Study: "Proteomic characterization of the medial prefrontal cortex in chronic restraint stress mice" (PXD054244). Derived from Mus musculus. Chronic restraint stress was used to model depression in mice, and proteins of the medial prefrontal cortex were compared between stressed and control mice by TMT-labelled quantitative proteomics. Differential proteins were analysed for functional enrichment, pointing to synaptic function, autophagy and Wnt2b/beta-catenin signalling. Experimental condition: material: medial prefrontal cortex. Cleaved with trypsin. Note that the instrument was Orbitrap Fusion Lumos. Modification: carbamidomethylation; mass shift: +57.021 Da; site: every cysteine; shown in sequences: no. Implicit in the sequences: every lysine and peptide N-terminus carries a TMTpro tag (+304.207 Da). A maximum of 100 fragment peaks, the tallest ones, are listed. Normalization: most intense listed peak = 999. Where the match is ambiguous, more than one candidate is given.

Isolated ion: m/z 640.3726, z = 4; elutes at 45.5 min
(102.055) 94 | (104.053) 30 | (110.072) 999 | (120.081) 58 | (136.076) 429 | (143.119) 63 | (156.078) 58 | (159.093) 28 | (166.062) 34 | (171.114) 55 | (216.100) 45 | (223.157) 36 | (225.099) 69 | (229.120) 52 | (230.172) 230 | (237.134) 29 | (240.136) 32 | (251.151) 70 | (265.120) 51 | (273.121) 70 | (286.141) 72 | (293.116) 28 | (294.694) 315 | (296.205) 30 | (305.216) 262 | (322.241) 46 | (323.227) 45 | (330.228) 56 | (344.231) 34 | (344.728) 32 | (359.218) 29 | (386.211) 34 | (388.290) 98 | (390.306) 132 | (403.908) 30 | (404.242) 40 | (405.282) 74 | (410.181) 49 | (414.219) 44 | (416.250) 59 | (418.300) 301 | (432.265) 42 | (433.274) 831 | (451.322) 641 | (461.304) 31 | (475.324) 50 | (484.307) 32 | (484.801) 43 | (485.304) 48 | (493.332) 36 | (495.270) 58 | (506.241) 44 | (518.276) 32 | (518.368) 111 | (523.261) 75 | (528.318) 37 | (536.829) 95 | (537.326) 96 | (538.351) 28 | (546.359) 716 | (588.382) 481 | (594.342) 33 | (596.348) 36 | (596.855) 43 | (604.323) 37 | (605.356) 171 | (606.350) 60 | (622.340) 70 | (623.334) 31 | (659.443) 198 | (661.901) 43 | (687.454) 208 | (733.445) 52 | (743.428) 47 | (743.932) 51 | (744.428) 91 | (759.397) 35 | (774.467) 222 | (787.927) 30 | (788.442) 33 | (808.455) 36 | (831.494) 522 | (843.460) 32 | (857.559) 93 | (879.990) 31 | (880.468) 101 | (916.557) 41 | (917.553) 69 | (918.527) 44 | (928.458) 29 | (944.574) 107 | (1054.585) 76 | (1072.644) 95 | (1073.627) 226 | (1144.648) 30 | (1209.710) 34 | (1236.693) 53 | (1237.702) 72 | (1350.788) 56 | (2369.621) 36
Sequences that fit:
1. QLIDGLEYLHSQGIVHK, probability 0.99
Mods: only the fixed ones; Elemental formula: C104[13C]14H190N26[15N]4O32; Theoretical neutral mass: 2557.4514 Da; Mass error: +3.9 ppm; Observed mass: 2557.461 Da
Peaks accounted for: 102.06 E immonium, 110.07 H immonium, 136.08 Y immonium, 143.12 GL-CO internal, 171.11 GL internal, 216.10 SQ internal, 223.16 LH-CO internal, 225.10 HS internal, 229.12 ID internal, 237.13 VH internal, 251.15 LH internal, 265.12 EY-CO internal, 273.12 SQG internal, 286.14 IDG internal, 293.12 EY internal, 294.69 y2++, 305.22 cleaved tag, 344.23 y3++, 403.91 y8+++, 404.24 y8+++ M+1, 405.28 a1, 410.18 HSQG internal, 414.22 YLH internal, 433.27 b1, 451.32 y1, 484.80 y6-NH3++, 485.30 y6-NH3++ M+1, 518.37 a2, 528.32 y7-NH3++, 536.83 y7++, 546.36 b2, 588.38 y2, 596.35 y8-H2O++, 596.86 y8-NH3++, 605.36 y8++, 659.44 b3, 661.90 y9++, 687.45 y3, 743.43 y10++, 743.93 b10++, 774.47 b4, 831.49 b5, 857.56 y5, 879.99 b13++, 944.57 b6, 1054.59 b16++, 1072.64 y7, 1073.63 b7, 1209.71 y8, 1236.69 b8, 1237.70 b8 M+1